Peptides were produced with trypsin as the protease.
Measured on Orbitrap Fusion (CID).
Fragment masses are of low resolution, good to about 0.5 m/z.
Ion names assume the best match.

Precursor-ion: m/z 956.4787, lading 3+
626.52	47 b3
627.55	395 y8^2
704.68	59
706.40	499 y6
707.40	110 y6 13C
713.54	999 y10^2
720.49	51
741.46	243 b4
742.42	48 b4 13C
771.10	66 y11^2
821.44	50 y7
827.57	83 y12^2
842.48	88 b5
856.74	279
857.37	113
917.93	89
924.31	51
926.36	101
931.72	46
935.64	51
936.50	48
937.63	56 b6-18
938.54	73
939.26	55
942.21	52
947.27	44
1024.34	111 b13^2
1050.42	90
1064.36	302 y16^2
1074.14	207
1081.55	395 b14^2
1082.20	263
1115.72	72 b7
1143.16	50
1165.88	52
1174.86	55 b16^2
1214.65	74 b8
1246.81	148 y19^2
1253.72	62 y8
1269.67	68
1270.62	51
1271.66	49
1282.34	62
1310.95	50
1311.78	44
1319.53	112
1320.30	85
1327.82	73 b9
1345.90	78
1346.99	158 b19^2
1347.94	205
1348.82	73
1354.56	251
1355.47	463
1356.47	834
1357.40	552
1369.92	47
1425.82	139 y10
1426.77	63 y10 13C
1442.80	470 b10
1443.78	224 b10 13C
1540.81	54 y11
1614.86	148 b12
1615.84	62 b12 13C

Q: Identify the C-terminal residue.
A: Arginine [R].

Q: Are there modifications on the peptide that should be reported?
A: Yes, it is modified: a TMTpro tag on the N-terminus, carbamidomethylation on C7, a TMTpro tag on K13 and carbamidomethylation on C18.

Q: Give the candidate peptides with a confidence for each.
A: (+304.21)-ASYDTLC(+57.02)VLDGDK(+304.21)DSVNC(+57.02)AR - 99%

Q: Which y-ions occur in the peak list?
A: y6, y7, y8, y10, y11, y12, y16 and y19.